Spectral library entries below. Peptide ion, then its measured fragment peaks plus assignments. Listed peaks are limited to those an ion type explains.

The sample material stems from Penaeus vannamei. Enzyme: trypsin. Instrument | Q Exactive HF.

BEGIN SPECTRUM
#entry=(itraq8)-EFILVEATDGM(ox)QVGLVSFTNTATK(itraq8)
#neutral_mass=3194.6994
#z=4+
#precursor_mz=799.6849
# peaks
101.072|13.2 [immonium Q]
102.056|16.7 [immonium E]
305.210|25.7 [whole tag]
434.253|36.8 [b1]
451.316|100.0 [y1]
552.366|41.9 [y2]
581.323|26.7 [b2]
623.400|27.9 [y3]
694.408|64.0 [b3]
724.448|8.0 [y4]
807.492|62.1 [b4]
838.490|16.1 [y5]
906.561|39.4 [b5]
1035.595|16.3 [b6]
1173.645|8.3 [y8]
END SPECTRUM
Conf.: 99%

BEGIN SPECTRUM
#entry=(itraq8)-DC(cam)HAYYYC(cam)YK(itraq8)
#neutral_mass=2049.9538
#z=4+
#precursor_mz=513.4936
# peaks
110.071|44.7 [immonium H]
133.043|25.3 [immonium C(cam)]
136.076|100.0 [immonium Y]
305.209|16.7 [whole tag]
359.165|31.2 [b3++]
394.684|54.0 [b4++]
420.234|8.5 [b1]
451.314|49.1 [y1]
476.216|65.1 [b5++]
557.749|21.9 [b6++]
614.380|18.0 [y2]
END SPECTRUM
Conf.: 99%

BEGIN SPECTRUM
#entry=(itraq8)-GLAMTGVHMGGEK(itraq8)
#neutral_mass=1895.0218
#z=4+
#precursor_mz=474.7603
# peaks
102.055|6.0 [immonium E]
104.053|24.9 [immonium M]
110.071|100.0 [immonium H]
294.155|12.4 [int GVH]
362.231|97.2 [b1]
395.202|8.6 [int TGVH]
447.321|35.2 [a2]
451.314|64.7 [y1]
481.753|33.7 [y6++]
546.352|50.2 [b3]
559.800|6.4 [y8++]
562.349|10.6 [y2-H2O]
601.320|7.8 [y9-H2O++]
610.322|26.7 [y9++]
637.374|11.7 [y3]
675.845|8.3 [y10++]
677.396|5.7 [b4]
694.402|33.5 [y4]
825.443|21.2 [y5]
END SPECTRUM
Conf.: 99%